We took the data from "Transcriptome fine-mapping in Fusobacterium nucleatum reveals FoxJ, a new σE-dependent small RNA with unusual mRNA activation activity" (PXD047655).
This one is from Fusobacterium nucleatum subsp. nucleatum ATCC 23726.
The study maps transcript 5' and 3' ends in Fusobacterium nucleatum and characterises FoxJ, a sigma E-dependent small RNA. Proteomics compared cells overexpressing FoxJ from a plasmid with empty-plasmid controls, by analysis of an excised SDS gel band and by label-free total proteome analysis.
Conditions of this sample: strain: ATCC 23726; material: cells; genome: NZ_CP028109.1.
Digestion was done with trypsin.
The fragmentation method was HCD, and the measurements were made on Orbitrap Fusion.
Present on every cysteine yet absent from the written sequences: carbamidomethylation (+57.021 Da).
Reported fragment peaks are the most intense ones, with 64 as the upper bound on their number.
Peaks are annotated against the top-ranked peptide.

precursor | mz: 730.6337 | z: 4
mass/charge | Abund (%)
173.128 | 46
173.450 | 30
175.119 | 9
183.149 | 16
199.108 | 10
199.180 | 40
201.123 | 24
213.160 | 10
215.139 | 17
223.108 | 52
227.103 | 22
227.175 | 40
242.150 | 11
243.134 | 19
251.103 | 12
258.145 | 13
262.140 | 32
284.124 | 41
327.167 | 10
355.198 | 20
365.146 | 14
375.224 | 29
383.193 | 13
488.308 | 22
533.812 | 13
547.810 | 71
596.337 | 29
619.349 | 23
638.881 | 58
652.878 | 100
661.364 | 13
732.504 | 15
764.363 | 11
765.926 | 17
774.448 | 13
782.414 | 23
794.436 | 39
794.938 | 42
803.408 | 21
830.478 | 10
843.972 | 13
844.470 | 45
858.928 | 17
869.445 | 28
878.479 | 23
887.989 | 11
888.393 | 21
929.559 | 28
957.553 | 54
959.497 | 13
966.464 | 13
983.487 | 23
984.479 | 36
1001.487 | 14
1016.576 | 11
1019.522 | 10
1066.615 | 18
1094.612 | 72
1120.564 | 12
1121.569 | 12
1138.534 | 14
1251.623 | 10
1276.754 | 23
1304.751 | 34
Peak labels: [(262.14, "y2 +DK"), (375.22, "y3 +L"), (488.31, "y4 +L"), (619.35, "y5 +M"), (782.41, "y6 +Y"), (869.45, "y7 +S"), (983.49, "y8 +N"), (844.47, "b7"), (957.55, "b8 +I"), (1094.61, "b9 +H"), (547.81, "b9²⁺"), (596.34, "b10²⁺ +P"), (1304.75, "b11 +I"), (652.88, "b11²⁺"), (765.93, "b13²⁺ +PE"), (794.44, "b14²⁺ +G"), (843.97, "b15²⁺ +V"), (383.19, "y6-NH3²⁺"), (966.46, "y8-NH3"), (878.48, "b16-H2O²⁺"), (929.56, "a8"), (1066.62, "a9"), (1276.75, "a11"), (199.11, "int(PE-CO)"), (199.18, "int(LL-CO)"), (223.11, "int(SY-CO)"), (227.10, "int(PE)"), (227.18, "int(LL)"), (251.10, "int(SY)"), (284.12, "int(PEG)"), (365.15, "int(SYN)"), (794.94, "b14²⁺ M+1")]
Possible identities:
- RLALFENIHPIPEGVSYNSYMLLDK | 0.99
Mods: none; Molecular formula: C134H207N33O38S; Calculated mass: 2918.5001 Da; Precursor mass error: +1.9 ppm; Explained intensity: 65%; Bonds covered: 15 of 24; Organism: Fusobacterium nucleatum; Neutral mass: 2918.506 Da